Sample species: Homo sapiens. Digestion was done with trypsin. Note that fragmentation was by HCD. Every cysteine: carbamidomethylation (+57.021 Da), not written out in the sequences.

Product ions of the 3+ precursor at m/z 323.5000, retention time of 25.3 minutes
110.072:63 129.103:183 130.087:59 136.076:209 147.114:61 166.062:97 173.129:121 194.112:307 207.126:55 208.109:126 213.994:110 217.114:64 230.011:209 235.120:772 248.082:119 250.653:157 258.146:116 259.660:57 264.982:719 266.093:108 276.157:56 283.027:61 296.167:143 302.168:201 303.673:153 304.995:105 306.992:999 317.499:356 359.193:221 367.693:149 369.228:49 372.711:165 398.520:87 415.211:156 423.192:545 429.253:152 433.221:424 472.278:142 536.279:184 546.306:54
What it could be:
#1 PHPTLM[+15.9949]EK, probability 90%
PTMs: oxidation on M6 | Theoretical neutral mass: 967.4797 Da | Matched intensity: 49% | Bonds covered: 5 of 7 | From protein: E3 ubiquitin-protein ligase RING2 (RNF2, Q99496) | Species: Homo sapiens | Observed mass: 967.478 Da | Residues the ladder does not order: P1-H2, P3-T4
Ions assigned:
110.072 63 imm(H)
129.103 183 y1-H2O
130.087 59 y1-NH3
136.076 209 ?
147.114 61 y1
166.062 97 ?
173.129 121 ?
194.112 307 ?
207.126 55 a2
208.109 126 b4-H2O++
213.994 110 ?
217.114 64 b4++
230.011 209 ?
235.120 772 b2
248.082 119 ?
250.653 157 ?
258.146 116 y2-H2O
259.660 57 ?
264.982 719 ?
266.093 108 ?
276.157 56 y2
283.027 61 ?
296.167 143 ?
302.168 201 precursor-CH4SO+++
303.673 153 ?
304.995 105 ?
306.992 999 ?
317.499 356 precursor-H2O+++
359.193 221 y3-CH4SO
367.693 149 y6++
369.228 49 ?
372.711 165 ?
398.520 87 ?
415.211 156 b4-H2O
423.192 545 y3
429.253 152 ?
433.221 424 b4
472.278 142 y4-CH4SO
536.279 184 y4
546.306 54 b5